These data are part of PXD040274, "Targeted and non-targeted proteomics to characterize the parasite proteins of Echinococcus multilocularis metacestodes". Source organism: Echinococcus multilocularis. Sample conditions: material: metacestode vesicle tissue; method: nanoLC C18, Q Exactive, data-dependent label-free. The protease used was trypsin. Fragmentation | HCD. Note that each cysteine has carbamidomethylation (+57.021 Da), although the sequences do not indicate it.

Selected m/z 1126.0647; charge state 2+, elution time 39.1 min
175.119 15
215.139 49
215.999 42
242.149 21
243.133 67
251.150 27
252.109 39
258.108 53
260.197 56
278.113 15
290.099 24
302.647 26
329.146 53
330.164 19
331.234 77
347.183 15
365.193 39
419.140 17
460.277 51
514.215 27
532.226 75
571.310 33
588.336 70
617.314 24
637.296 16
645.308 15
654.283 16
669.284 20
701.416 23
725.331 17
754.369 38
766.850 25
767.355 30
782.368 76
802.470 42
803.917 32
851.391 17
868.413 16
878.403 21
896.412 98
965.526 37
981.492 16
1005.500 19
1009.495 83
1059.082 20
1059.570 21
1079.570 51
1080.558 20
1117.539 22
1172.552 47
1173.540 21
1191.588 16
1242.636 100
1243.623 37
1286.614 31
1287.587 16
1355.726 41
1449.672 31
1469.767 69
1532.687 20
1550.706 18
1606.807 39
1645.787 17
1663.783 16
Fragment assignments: a2 = 215.139, IQ internal = 242.149, b2 = 243.133, IH internal = 251.150, HN internal = 252.109, QE internal = 258.108, y2 = 260.197, YN internal = 278.113, SSD internal = 290.099, QEA internal = 329.146, b3 = 330.164, y3 = 331.234, IHN internal = 365.193, ESSD internal = 419.140, y4 = 460.277, b5-H2O = 514.215, b5 = 532.226, y5-NH3 = 571.310, y5 = 588.336, a6 = 617.314, b6 = 645.308, y6 = 701.416, b12²⁺ = 725.331, a7 = 754.369, b13-H2O²⁺ = 766.850, b13-NH3²⁺ = 767.355, b7 = 782.368, y7 = 802.470, y13²⁺ = 803.917, a8 = 868.413, b8-H2O = 878.403, b8 = 896.412, y8 = 965.526, b9 = 1009.495, y9 = 1079.570, prec-NH3²⁺ = 1117.539, b10 = 1172.552, y10 = 1242.636, b11 = 1286.614, y11 = 1355.726, b12 = 1449.672, y12 = 1469.767, b13-H2O = 1532.687, b13 = 1550.706, y13 = 1606.807, b14-H2O = 1645.787, b14 = 1663.783
Interpretation: IESSDIHNIYNYTIQEALK
Confidence in the match: confident, 99%
Close rivals: nothing close
Elemental formula: C100H155N25O34
Share of listed intensity explained: 84%
Source protein: Oxalate:formate antiporter (A0A068Y3N5)
Species: Echinococcus multilocularis